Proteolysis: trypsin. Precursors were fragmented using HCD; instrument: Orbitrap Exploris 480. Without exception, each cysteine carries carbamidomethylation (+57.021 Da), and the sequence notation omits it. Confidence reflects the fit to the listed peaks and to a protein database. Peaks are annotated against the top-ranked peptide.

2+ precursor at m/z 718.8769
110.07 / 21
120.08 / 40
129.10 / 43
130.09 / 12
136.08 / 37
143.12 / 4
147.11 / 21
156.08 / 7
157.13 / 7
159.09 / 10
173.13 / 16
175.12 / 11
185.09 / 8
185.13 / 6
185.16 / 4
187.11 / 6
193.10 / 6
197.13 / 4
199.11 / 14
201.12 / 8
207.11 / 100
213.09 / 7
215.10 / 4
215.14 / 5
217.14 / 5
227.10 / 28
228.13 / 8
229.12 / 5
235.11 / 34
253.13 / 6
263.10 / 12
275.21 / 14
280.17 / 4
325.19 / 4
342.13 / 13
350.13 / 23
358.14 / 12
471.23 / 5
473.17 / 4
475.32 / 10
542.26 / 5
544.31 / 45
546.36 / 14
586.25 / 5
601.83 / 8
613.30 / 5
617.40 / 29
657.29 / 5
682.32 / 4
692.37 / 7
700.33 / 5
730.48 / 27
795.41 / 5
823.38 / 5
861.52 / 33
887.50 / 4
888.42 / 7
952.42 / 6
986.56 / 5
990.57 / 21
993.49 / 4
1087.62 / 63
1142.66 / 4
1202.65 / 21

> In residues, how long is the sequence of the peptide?
Length: 13 residues.

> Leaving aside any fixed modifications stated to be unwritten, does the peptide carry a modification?
No reportable modification.

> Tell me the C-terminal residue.
Lysine, i.e. K.

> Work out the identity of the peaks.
[(147.11, "y1 +K"), (275.21, "y2 +K"), (475.32, "y4 +SI"), (546.36, "y5 +A"), (617.40, "y6 +A"), (730.48, "y7 +L"), (861.52, "y8 +M"), (990.57, "y9 +E"), (1087.62, "y10 +P"), (544.31, "y10^2"), (1202.65, "y11 +D"), (601.83, "y11^2"), (235.11, "b2 +SF"), (350.13, "b3 +D"), (129.10, "y1-H2O"), (130.09, "y1-NH3"), (207.11, "a2"), (157.13, "internal LA-CO"), (173.13, "internal SI-CO"), (185.09, "internal DP-CO"), (185.13, "internal LA"), (199.11, "internal PE-CO"), (201.12, "internal SI"), (213.09, "internal DP"), (227.10, "internal PE"), (263.10, "internal FD"), (342.13, "internal DPE"), (358.14, "internal PEM"), (471.23, "internal PEML"), (473.17, "internal DPEM"), (542.26, "internal PEMLA"), (613.30, "internal PEMLAA"), (120.08, "immonium F")]

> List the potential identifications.
- SFDPEMLAASIKK	99%